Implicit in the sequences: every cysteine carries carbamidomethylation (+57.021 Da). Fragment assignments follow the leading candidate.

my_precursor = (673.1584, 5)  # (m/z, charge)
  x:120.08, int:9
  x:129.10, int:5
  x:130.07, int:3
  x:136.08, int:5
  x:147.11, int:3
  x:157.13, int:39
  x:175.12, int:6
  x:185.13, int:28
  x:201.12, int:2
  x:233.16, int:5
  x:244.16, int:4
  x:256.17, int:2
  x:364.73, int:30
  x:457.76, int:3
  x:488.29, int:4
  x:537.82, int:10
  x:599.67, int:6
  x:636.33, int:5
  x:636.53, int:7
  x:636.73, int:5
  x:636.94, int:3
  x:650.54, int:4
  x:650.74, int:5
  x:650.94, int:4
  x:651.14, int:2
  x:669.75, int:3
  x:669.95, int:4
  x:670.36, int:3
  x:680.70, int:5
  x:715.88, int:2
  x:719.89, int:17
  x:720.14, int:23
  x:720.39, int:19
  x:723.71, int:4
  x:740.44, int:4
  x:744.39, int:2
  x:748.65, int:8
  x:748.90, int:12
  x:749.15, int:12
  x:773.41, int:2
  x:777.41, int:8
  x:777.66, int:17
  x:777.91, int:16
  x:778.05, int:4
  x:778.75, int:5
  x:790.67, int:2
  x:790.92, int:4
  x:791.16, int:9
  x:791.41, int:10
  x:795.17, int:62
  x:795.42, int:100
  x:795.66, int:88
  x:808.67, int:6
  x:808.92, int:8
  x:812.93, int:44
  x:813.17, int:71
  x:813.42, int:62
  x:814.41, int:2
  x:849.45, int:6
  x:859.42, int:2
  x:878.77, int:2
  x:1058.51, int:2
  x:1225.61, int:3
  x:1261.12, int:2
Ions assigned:
m/z 120.08: immonium F
m/z 136.08: immonium Y
m/z 157.13: a2
m/z 175.12: y1
m/z 185.13: b2
m/z 256.17: b3
m/z 364.73: y6^2
m/z 457.76: y8^2
m/z 599.67: y16^3
m/z 636.33: y27^5
m/z 636.53: y27^5 isotope
m/z 636.73: y27^5 2nd isotope
m/z 636.94: y27^5 3rd isotope
m/z 650.54: y28^5
m/z 650.74: y28^5 isotope
m/z 650.94: y28^5 2nd isotope
m/z 651.14: y28^5 3rd isotope
m/z 669.75: parent-NH3^5
m/z 669.95: parent-NH3^5 isotope
m/z 670.36: y12-H2O^2
m/z 680.70: y18^3
m/z 723.71: y19^3
m/z 748.90: y13-NH3^2
m/z 878.77: b23^3
Leading candidate: LAADDFRLKYENEVALRQSVEADINGLRR
Estimated confidence: high, 90%
Lower-ranked matches: none in contention
Modifications: none; Molecular formula: C145H237N45O47; Calculated mass: 3360.7538 Da; Precursor error: +0.5 ppm; Backbone bonds with an ion: 9 of 28; From protein: Keratin, type I cytoskeletal 10 (KRT10, P13645); Organism: Homo sapiens

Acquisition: Taxon: Homo sapiens. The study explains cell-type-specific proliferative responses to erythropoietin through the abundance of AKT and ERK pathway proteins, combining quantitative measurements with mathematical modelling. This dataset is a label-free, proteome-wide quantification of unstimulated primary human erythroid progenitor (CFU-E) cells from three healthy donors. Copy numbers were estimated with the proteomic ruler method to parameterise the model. The peptides result from digestion with trypsin. The experiment used HCD for fragmentation.